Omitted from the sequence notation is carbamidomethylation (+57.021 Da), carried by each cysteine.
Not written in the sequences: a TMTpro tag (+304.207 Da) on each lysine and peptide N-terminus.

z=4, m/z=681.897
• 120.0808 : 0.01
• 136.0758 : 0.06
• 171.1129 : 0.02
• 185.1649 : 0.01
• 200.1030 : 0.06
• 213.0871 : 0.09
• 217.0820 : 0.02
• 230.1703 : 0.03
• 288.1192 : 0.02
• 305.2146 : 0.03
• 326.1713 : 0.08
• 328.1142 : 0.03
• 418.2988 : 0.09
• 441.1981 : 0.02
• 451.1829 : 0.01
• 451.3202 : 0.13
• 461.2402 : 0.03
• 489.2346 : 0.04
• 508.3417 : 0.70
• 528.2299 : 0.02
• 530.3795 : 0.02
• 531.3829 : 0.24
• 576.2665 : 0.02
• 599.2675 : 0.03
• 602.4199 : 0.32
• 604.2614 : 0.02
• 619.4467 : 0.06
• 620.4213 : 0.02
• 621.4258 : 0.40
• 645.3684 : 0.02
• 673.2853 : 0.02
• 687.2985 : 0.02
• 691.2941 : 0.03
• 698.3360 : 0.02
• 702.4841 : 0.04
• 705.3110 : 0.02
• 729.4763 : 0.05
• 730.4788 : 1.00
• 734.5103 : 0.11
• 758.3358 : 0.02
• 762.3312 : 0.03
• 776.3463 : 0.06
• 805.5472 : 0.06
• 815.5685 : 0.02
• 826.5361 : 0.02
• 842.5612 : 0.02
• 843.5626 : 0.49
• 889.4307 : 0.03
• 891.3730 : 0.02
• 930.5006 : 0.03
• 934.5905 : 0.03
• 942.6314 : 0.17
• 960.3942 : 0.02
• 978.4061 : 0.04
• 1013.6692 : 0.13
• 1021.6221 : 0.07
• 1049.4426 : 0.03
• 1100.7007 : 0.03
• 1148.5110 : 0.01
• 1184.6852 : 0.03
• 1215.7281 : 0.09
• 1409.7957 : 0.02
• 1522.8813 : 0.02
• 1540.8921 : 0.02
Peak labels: 451.3202 [y1 +K]; 508.3417 [y2 +G]; 621.4258 [y3 +L]; 734.5103 [y4 +I]; 805.5472 [y5 +A]; 934.5905 [y6 +E]; 1021.6221 [y7 +S]; 1184.6852 [y8 +Y]; 418.2988 [b1 +L]; 531.3829 [b2 +I]; 602.4199 [b3 +A]; 730.4788 [b4 +Q]; 843.5626 [b5 +I]; 942.6314 [b6 +V]; 1013.6692 [b7 +A]; 1100.7007 [b8 +S]; 1215.7281 [b9 +D]; 1540.8921 [b12 +PDL]; 826.5361 [b5-NH3]; 1409.7957 [b11-H2O]; 1522.8813 [b12-H2O]; 702.4841 [a4]; 815.5685 [a5]; 171.1129 [internal-VA]; 200.1030 [internal-AQ]; 213.0871 [internal-DP]; 217.0820 [internal-SE]; 288.1192 [internal-SEA]; 326.1713 [internal-PDL]; 328.1142 [internal-DPD]; 441.1981 [internal-DPDL]; 451.1829 [internal-YSEA]; 489.2346 [internal-PDLY]; 576.2665 [internal-PDLYS]; 705.3110 [internal-PDLYSE]; 136.0758 [Imm-Y]; 305.2146 [whole tag]
Suggested sequence: LIAQIVASDPDLYSEAILGK
Match confidence: 99%
Next best: none
Formula: C112[13C]14H208N24[15N]4O37
Cleavages seen: 17 of 19
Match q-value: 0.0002
Neutral mass: 2723.559 Da
Residues the ladder does not order: P10-L12

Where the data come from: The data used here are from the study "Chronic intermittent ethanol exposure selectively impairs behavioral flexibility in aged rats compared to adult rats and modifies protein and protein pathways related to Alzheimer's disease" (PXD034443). Source species: Rattus norvegicus. Conditions of this sample: material: hippocampus; time: young adult (8 weeks old at start); tmt mix: ethanol gavage and water gavage rats; fraction: 11. Proteins were proteolysed with trypsin. Analysis was carried out on Q Exactive HF.